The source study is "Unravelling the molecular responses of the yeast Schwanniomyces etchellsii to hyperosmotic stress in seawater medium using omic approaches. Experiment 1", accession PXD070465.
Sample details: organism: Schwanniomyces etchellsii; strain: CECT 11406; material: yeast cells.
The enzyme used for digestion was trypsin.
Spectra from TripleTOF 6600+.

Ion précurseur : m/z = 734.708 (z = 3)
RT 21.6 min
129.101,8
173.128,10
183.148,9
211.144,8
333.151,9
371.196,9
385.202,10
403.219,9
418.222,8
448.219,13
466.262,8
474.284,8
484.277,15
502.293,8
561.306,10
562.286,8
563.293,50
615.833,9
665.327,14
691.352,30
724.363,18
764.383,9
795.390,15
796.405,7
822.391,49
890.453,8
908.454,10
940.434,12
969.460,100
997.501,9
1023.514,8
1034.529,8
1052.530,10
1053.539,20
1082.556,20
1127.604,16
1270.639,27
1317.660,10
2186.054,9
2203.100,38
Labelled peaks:
448.219: y4
561.306: y5
724.363: y6
795.390: y7
1052.530: y10
1317.660: y12
211.144: b2
1034.529: y10-H2O
183.148: a2
Candidates:
1. LPIFHYNHQGSLAYIGSER: 90%
Modified residues: none
Molecular formula: C101H148N28O28
Calculated monoisotopic mass: 2201.1018 Da
Share of listed intensity explained: 15%
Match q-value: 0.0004
Neutral mass: 2201.102 Da
Stretches of unproven order: L1-P2, I3-N7, H8-Q9, G10-L12, G16-R19